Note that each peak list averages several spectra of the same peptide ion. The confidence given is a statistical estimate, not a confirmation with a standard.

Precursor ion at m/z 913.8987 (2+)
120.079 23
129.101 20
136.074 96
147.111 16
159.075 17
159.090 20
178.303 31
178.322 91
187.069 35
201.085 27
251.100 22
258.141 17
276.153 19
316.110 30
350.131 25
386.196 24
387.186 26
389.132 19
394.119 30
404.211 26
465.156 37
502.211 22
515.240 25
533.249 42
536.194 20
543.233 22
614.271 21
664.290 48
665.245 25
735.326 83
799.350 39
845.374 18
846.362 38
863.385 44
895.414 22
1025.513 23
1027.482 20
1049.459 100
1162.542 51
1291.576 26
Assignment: ADYDAELWQAMEQEK
Estimated confidence: 99%
Matched intensity: 72% | Bond coverage: 13 of 14 | Protein match: Serine hydroxymethyltransferase (glyA, P0A825)
Ion assignments: 1049.459 y8+ | 136.074 Y immonium | 735.326 y6+ | 1162.542 y9+ | 664.290 y5+ | 863.385 y7+ | 533.249 y4+ | 846.362 y7-NH3+ | 465.156 b4+ | 187.069 b2+ | 316.110 DAE internal | 394.119 DYD internal | 201.085 AE internal | 387.186 y3-NH3+ | 1291.576 y10+ | 404.211 y3+ | 515.240 y4-H2O+ | 350.131 b3+ | 386.196 y3-H2O+ | 129.101 y1-H2O+ | 159.090 W immonium | 536.194 b5+ | 276.153 y2+ | 845.374 y7-H2O+ | 258.141 y2-H2O+ | 159.075 a2+ | 147.111 y1+

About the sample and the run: The sample was sourced from Escherichia coli. Dissociation method: HCD.